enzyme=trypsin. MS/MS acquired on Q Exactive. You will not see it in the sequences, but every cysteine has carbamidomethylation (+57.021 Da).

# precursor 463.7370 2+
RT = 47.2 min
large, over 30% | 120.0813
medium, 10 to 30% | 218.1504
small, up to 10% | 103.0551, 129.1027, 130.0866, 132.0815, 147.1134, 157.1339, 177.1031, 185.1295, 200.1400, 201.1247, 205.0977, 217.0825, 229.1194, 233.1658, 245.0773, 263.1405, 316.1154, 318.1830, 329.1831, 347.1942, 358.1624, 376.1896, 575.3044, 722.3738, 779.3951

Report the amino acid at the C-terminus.
That is lysine (K).

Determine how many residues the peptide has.
It contains 8 residues.

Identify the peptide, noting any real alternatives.
FGFIDEAK
Certainty: 0.99

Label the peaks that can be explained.
y1	147.1134
y2	218.1504
y3	347.1942
y5	575.3044
y6	722.3738
y7	779.3951
b2	205.0977
y1-H2O	129.1027
y1-NH3	130.0866
y2-H2O	200.1400
y2-NH3	201.1247
y3-H2O	329.1831
a2	177.1031
DE-CO internal	217.0825
ID internal	229.1194
DE internal	245.0773
DEA internal	316.1154
GFI internal	318.1830
IDE internal	358.1624
FID internal	376.1896
immonium F	120.0813